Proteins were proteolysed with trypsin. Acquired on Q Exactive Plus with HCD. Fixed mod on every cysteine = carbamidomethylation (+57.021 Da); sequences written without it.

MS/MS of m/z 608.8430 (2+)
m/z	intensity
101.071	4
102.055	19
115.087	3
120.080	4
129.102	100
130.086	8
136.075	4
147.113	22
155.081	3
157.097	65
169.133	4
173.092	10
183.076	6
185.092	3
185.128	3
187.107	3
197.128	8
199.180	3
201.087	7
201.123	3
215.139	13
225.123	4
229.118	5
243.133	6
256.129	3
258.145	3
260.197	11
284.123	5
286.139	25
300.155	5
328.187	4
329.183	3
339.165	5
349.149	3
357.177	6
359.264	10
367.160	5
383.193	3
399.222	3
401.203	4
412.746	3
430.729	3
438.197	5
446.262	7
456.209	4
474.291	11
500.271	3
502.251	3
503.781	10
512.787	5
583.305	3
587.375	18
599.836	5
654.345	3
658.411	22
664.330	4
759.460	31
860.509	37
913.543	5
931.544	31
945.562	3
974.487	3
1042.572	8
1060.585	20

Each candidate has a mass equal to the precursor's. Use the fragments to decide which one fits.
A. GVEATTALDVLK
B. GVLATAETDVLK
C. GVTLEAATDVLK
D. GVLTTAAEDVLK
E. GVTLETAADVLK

Answer: A
The counts of b and y ions that match are 13 for A, 6 for B, 8 for C, 6 for D and 8 for E.

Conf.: 99%
Interpreted peaks:
147.113  y1
260.197  y2
359.264  y3
474.291  y4
587.375  y5
658.411  y6
759.460  y7
860.509  y8
931.544  y9
1060.585  y10
157.097  b2
286.139  b3
357.177  b4
130.086  y1-17
1042.572  y10-18
339.165  b4-18
129.102  a2
258.145  a3
329.183  a4
599.836  p-18^2+
155.081  internal-AT-18
173.092  internal-AT
183.076  internal-EA-18
185.128  internal-AL
201.087  internal-EA
201.123  internal-VE-28
229.118  internal-VE
300.155  internal-VEA
328.187  internal-LDV
399.222  internal-ALDV
401.203  internal-VEAT
102.055  E immonium